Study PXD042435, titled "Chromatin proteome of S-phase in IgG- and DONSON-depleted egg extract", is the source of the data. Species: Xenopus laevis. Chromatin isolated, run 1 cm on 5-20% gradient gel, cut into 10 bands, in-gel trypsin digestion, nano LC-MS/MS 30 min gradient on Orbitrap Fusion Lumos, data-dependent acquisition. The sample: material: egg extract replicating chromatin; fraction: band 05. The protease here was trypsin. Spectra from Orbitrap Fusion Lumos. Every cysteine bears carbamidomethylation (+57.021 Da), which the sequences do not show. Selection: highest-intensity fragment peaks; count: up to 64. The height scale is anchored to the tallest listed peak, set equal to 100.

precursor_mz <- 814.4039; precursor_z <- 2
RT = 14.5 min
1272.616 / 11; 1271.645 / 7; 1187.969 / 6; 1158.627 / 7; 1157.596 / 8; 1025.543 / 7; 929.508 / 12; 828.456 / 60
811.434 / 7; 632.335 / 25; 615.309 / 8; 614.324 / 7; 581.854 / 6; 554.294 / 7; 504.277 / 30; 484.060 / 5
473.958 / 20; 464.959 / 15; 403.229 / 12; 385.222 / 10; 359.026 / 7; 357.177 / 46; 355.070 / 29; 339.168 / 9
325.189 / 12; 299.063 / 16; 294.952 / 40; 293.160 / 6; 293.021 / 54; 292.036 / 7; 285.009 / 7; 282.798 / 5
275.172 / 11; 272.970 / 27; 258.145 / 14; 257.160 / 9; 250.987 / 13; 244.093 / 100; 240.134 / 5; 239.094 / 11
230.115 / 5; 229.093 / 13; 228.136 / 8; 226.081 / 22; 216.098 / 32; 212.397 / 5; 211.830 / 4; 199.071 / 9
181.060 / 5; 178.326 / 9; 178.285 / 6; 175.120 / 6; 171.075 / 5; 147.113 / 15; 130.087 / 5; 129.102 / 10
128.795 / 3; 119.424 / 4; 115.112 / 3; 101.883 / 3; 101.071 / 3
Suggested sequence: NELNNNTPVQTQQK (0.99)
PTMs: none | Elemental formula: C66H110N22O26 | Matched intensity: 59% | Neutral mass: 1626.793 Da | Residues the ladder does not order: N1-E2, P8-V9
Marked peaks: 244.093 (b2) | 828.456 (y7) | 357.177 (b3) | 216.098 (a2) | 504.277 (y4) | 632.335 (y5) | 226.081 (b2-18) | 147.113 (y1) | 258.145 (y2-17) | 229.093 (int(NN)) | 403.229 (y3) | 929.508 (y8) | 325.189 (int(PVQ)) | 275.172 (y2) | 129.102 (y1-18) | 385.222 (y3-18) | 339.168 (b3-18) | 257.160 (y2-18) | 615.309 (y5-17) | 1157.596 (y10) | 228.136 (int(LN)) | 1271.645 (y11) | 1025.543 (y9-18) | 811.434 (y7-17) | 554.294 (int(PVQTQ)) | 614.324 (y5-18) | 130.087 (y1-17) | 230.115 (int(QT)) | 101.071 (immonium Q)